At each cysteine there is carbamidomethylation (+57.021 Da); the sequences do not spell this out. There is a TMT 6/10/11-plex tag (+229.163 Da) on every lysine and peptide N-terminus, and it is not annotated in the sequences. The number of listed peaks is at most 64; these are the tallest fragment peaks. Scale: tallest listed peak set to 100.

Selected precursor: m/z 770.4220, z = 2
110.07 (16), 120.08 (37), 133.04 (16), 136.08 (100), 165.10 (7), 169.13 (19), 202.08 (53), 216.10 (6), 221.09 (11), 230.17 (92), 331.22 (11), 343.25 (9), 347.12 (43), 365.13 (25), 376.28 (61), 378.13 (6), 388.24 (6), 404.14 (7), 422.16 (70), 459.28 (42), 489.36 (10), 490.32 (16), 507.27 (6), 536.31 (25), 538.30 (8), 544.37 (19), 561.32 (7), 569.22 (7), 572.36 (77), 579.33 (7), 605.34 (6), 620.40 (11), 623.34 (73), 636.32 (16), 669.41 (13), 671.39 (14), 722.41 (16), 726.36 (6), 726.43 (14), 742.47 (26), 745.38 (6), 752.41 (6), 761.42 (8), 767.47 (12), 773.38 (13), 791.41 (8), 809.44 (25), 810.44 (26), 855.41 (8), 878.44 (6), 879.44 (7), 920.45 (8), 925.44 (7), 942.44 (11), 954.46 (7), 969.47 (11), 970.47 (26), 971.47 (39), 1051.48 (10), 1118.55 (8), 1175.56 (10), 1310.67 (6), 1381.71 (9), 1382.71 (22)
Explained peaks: y1 (376.28), y2 (489.36), y3 (620.40), y4 (767.47), b3 (507.27), b4 (636.32), b5 (773.38), b6 (920.45), b7 (1051.48), a5 (745.38), parent-H2O++ (761.42), H immonium (110.07), F immonium (120.08), Y immonium (136.08), tag ion (230.17)
Peptide matches:
1) GGYEHFMLK (99%)
PTMs: only the fixed ones; Chemical formula: C66[13C]8H112N14[15N]2O17S; Calculated mass: 1538.8321 Da; Explained intensity: 31%; Bonds covered: 6 of 8; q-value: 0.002; Observed mass: 1538.829 Da; Order taken from the database: G1-Y3

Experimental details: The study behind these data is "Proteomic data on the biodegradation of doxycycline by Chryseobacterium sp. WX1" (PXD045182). The sample was prepared from Chryseobacterium sp. P567. The sample: strain: WX1; material: cells; time: 24 h; medium: doxycycline degradation medium. Proteins were digested with trypsin. MS/MS on Orbitrap Exploris 480, fragmentation by HCD.